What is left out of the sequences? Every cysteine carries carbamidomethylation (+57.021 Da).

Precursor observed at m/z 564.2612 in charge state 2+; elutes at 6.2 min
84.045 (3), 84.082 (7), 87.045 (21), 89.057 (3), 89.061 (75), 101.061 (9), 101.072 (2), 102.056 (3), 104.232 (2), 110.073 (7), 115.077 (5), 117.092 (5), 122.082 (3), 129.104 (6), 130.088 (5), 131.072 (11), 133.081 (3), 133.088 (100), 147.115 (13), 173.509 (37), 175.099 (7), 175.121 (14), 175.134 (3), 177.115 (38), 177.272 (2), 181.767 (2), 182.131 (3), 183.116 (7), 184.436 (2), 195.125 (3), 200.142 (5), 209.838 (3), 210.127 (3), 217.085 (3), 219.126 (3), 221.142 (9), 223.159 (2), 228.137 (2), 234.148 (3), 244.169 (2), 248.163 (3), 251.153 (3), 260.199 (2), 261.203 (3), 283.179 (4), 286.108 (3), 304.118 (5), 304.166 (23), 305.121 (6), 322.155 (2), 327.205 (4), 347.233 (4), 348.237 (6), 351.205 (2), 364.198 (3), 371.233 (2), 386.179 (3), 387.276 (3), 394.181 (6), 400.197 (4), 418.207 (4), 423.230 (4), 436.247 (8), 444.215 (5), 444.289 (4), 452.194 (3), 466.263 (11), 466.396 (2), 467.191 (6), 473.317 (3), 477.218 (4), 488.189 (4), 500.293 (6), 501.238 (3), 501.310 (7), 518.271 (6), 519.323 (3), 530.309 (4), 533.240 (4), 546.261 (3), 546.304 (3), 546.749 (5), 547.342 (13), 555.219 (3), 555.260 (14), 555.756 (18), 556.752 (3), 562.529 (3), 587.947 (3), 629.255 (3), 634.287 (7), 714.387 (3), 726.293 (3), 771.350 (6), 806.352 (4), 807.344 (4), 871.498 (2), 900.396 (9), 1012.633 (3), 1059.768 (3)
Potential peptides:
1. QVEHTNDER - 90%
Mods: none
Elemental formula: C44H70N16O19
Calculated monoisotopic mass: 1126.5003 Da
Precursor mass error: +6.7 ppm
Share of listed intensity explained: 18%
Explained peaks: 175.121 y1, 304.166 y2, 533.240 y4, 634.287 y5, 771.350 y6, 386.179 y6^2, 900.396 y7, 228.137 b2, 210.127 b2-18, 477.218 b4-17, 806.352 b7-18, 807.344 b7-17, 101.072 a1, 200.142 a2, 555.260 p-18^2, 555.756 p-17^2, 84.045 imm. E-18, 102.056 imm. E, 110.073 imm. H

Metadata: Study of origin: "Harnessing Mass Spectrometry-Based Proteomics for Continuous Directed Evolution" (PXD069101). Source organism: Saccharomyces cerevisiae. Yeast OrthoRep populations carrying the Arabidopsis methionine synthases AtMS1 or AtMS2 were continuously evolved under rising selenomethionine in methionine-free medium. Label-free untargeted proteomics compared evolved with unevolved (starter) populations of each enzyme to assess target enzyme abundance and host methionine metabolic adaptation. Conditions of this sample: method: nano C18 LC, Orbitrap Fusion DDA, label-free. The proteins underwent trypsin digestion. Acquired with HCD fragmentation.